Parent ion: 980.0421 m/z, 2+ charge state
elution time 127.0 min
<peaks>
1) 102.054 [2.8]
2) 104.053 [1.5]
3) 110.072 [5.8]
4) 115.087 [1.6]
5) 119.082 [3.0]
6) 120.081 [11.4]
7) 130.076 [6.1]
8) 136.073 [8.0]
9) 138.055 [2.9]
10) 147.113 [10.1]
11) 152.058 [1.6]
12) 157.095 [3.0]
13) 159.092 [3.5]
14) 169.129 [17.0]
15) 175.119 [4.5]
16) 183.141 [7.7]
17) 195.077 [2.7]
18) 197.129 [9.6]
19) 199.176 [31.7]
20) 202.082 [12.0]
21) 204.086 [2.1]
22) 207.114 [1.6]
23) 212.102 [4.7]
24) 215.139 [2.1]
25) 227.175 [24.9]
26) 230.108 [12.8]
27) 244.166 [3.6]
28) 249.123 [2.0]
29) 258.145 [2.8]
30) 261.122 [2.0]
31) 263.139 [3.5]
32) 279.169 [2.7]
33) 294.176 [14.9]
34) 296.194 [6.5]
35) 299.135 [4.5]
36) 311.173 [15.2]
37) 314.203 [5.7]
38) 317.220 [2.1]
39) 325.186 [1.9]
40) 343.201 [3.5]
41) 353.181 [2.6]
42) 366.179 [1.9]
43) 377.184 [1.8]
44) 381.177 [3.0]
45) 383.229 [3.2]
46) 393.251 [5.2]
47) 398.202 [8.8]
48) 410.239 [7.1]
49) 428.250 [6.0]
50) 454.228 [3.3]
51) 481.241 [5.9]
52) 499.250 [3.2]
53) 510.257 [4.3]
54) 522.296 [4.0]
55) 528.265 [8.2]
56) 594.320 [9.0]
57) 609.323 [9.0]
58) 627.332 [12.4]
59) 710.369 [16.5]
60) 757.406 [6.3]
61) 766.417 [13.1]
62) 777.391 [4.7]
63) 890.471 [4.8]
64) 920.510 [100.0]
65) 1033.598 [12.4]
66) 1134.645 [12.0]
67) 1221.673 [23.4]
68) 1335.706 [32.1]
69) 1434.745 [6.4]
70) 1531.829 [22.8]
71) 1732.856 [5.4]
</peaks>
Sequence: IISNPVNSTIPITSEVFK (confidence 0.99)
Calculated monoisotopic mass: 1958.0724 Da
Protein match: Malate dehydrogenase (MDH2, E1BVT3)
Taxon: Gallus gallus
Neutral mass: 1958.070 Da
Order taken from the database: P5-V6, P11-I12
Fragment annotation: 147.113: y1+, 294.176: y2+, 393.251: y3+, 522.296: y4+, 609.323: y5+, 710.369: y6+, 920.510: y8+, 1033.598: y9+, 1134.645: y10+, 1221.673: y11+, 1335.706: y12+, 1531.829: y14+, 766.417: y14++, 227.175: b2+, 314.203: b3+, 428.250: b4+, 757.406: y14-H2O++, 296.194: b3-H2O+, 410.239: b4-H2O+, 197.129: internal PV, 202.082: internal SN, 212.102: internal NP, 215.139: internal TI, 299.135: internal SNP, 311.173: internal NPV, 398.202: internal SNPV, 499.250: internal PVNST, 528.265: internal PITSE, 627.332: internal PITSEV, 102.054: E immonium, 120.081: F immonium

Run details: organism=Gallus gallus. Recorded for this sample: strain: specific-pathogen-free White Leghorn; material: spleen; time: 4 days post-infection. Peptides were generated by digestion with trypsin. Recorded on Q Exactive.